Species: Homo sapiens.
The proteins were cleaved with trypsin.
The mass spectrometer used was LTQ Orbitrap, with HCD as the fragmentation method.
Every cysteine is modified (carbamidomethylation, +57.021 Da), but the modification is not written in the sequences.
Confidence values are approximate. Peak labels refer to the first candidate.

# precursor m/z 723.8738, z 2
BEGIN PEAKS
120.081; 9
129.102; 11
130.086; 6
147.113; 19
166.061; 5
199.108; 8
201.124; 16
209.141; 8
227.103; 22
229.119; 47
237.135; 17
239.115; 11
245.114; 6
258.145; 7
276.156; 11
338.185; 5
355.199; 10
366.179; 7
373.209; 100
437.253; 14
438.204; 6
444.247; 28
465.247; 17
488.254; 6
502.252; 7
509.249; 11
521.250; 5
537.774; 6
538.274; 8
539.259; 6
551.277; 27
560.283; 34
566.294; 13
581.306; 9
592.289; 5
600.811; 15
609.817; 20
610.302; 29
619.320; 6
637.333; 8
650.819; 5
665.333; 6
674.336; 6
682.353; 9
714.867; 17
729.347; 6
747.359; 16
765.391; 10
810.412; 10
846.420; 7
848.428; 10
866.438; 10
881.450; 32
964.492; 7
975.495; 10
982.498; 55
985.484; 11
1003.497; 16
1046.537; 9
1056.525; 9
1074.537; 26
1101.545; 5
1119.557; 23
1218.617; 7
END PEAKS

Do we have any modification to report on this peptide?
No modification to report.

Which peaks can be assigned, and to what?
y1 = 147.113; y2 = 276.156; y3 = 373.209; y4 = 444.247; y5 = 581.306; y6 = 682.353; y7 = 810.412; y8 = 881.450; y9 = 982.498; y10 = 1119.557; y10++ = 560.283; y11 = 1218.617; y11++ = 609.817; y12++ = 674.336; b2 = 229.119; b4 = 465.247; b5 = 566.294; b6 = 637.333; b7 = 765.391; b8 = 866.438; b9 = 1003.497; b9++ = 502.252; b10 = 1074.537; b10++ = 537.774; b12++ = 650.819; y1-H2O = 129.102; y1-NH3 = 130.086; y2-H2O = 258.145; y3-H2O = 355.199; y6-NH3 = 665.333; y9-H2O = 964.492; y10-H2O = 1101.545; y10-H2O++ = 551.277; y11-H2O++ = 600.811; b6-H2O = 619.320; b8-H2O = 848.428; b9-H2O = 985.484; b10-H2O = 1056.525; a2 = 201.124; a4 = 437.253; a10 = 1046.537; precursor-H2O++ = 714.867; internal PE-CO = 199.108; internal VH-CO = 209.141; internal PE = 227.103; internal VH = 237.135; internal HT = 239.115; internal VHT = 338.185; internal EVH = 366.179; b10++ isotope = 538.274

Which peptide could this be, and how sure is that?
  VEVHTAQTHAPEK | 99%